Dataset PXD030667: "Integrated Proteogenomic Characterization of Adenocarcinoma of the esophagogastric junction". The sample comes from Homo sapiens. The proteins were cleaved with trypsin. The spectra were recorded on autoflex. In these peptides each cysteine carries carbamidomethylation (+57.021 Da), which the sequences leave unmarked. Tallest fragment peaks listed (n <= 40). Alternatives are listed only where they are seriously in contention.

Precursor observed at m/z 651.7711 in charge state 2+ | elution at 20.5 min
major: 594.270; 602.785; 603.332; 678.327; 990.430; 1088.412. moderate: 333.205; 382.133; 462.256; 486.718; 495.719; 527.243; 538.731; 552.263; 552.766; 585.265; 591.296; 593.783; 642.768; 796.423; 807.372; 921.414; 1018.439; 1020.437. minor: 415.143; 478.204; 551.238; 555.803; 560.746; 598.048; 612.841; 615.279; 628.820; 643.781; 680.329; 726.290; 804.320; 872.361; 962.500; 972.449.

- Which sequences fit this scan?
  TLS[+79.9663]NESEESVK, very strong

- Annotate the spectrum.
  m/z 382.133: b(3)
m/z 462.256: y(4)
m/z 495.719: y(9)-H3PO4^2+
m/z 527.243: b(5)-H3PO4
m/z 552.263: y(10)-H3PO4^2+
m/z 591.296: y(5)
m/z 602.785: precursor-H3PO4^2+
m/z 642.768: precursor-H2O^2+
m/z 678.327: y(6)
m/z 807.372: y(7)
m/z 872.361: b(8)-H3PO4
m/z 921.414: y(8)
m/z 990.430: y(9)-H3PO4
m/z 1088.412: y(9)

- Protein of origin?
  Lysine-specific demethylase 2B (KDM2B, Q8NHM5), residues 472 to 482.

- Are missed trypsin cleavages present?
  No site was missed.

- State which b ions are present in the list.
  b3.

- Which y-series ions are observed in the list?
  y4, y5, y6, y7, y8 and y9.